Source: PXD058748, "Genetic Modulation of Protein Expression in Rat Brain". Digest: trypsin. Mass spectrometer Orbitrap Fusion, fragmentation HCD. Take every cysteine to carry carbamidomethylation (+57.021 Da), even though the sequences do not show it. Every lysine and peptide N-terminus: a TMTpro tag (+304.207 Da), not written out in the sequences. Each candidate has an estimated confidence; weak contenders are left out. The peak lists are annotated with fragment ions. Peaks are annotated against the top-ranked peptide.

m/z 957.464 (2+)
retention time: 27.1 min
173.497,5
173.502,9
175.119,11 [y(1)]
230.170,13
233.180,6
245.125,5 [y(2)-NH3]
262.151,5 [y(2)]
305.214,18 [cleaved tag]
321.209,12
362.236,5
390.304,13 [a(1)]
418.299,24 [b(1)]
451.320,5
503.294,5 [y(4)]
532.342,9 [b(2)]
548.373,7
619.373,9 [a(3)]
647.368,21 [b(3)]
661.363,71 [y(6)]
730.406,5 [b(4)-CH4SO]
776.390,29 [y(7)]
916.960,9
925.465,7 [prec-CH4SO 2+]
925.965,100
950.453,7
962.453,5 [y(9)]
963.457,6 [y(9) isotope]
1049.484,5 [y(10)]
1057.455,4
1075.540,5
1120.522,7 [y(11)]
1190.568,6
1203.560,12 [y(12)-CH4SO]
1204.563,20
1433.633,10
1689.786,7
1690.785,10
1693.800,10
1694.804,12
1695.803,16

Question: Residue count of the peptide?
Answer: Peptide length = 15 residues.

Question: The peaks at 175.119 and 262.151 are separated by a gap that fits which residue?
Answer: For a gap of 87.032, the match is serine (S), with residue mass 87.032.

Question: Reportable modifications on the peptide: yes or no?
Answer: Yes, modified as follows: oxidation on M4.

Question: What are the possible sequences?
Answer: LNDM(ox)ASADDGTLQSR - 0.99

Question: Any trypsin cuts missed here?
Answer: The peptide contains none.